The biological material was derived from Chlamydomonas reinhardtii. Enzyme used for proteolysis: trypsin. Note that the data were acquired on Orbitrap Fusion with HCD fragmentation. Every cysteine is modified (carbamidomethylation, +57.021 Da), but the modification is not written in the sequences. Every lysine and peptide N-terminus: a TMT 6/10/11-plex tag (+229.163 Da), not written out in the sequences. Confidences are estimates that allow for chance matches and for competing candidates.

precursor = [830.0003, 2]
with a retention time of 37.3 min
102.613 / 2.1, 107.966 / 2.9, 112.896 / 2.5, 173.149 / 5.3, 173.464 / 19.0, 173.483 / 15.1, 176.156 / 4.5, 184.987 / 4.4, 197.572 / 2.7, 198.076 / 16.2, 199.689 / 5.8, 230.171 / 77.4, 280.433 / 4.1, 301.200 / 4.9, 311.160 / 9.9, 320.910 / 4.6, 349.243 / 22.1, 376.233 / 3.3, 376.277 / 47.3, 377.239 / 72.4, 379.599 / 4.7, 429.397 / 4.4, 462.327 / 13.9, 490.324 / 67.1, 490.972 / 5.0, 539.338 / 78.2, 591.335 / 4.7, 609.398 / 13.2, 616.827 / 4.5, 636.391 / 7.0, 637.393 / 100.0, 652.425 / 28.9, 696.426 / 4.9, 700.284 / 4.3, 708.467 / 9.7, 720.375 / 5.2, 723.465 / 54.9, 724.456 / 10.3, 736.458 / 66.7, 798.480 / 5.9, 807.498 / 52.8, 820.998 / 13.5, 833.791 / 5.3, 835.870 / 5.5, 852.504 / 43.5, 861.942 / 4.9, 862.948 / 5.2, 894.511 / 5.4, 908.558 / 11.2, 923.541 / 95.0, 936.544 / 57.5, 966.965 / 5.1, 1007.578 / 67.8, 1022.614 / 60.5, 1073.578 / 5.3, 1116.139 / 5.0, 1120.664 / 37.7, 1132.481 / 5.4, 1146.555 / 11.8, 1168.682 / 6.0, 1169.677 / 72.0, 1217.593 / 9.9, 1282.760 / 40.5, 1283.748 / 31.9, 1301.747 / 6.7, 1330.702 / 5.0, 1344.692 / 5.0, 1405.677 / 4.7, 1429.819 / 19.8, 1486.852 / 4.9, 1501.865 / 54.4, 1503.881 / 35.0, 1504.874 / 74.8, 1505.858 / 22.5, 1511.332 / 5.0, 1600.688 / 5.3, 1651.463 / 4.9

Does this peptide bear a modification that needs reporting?
Modifications to report: none.

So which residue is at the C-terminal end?
That is lysine (K).

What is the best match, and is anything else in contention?
FLFVAEAIYK
Probability: 99%

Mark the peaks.
y1 +K 376.277
y2 +Y 539.338
y3 +I 652.425
y4 +A 723.465
y5 +E 852.504
y6 +A 923.541
y7 +V 1022.614
y8 +F 1169.677
y9 +L 1282.760
b1 +F 377.239
b2 +L 490.324
b3 +F 637.393
b4 +V 736.458
b5 +A 807.498
b6 +E 936.544
b7 +A 1007.578
b8 +I 1120.664
a1 349.243
a2 462.327
a3 609.398
a4 708.467
precursor-H2O++ 820.998
tag ion 230.171

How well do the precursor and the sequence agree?
Against the calculated m/z of 829.9997, the error is +0.7 ppm.

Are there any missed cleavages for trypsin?
There are none.

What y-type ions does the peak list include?
y1, y2, y3, y4, y5, y6, y7, y8 and y9.